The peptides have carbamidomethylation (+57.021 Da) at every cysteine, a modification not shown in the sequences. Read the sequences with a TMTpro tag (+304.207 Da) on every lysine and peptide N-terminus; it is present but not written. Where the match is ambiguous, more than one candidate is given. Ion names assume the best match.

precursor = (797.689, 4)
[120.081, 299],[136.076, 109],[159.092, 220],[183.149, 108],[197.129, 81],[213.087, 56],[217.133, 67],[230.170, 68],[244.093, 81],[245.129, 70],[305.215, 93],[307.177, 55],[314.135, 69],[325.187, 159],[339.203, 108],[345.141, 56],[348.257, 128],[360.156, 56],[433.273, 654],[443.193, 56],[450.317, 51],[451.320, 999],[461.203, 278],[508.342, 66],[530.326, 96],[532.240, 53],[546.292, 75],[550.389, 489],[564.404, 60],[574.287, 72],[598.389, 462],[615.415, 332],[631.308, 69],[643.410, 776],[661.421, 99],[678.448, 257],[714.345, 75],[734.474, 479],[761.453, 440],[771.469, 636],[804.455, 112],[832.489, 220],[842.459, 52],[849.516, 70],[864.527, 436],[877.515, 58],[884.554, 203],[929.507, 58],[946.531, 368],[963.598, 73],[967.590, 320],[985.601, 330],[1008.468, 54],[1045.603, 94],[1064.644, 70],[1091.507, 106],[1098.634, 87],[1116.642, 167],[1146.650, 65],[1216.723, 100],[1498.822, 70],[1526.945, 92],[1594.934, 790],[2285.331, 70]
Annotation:
120.081 imm(F)
159.092 imm(W)
217.133 PF-CO internal
245.129 PF internal
305.215 cleaved tag
339.203 PIQ internal
433.273 b1
451.320 y1
461.203 PFTD internal
530.326 b2
550.389 y2
574.287 PFTDI internal
615.415 a3
631.308 PFTDIG internal
643.410 b3
661.421 y3-NH3
678.448 y3
771.469 b4
864.527 y4
884.554 b5
963.598 y5
967.590 b6-H2O
985.601 b6
1064.644 y6
1098.634 b7-H2O
1116.642 b7
1498.822 y10
Ranked matches: {"QPIQITMPFTDIGTFETVWQVK": "99%"}
PTMs: only the fixed ones
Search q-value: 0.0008
Source protein: CB1 cannabinoid receptor-interacting protein 1 (Cnrip1, Q5M7A7)
Organism: Rattus norvegicus

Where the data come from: The sample comes from Rattus norvegicus. Sample conditions: material: hippocampus; time: aged (70 weeks old at start); tmt mix: ethanol gavage and water gavage rats; fraction: 15. Proteolysis was carried out with trypsin. Instrument = Q Exactive HF.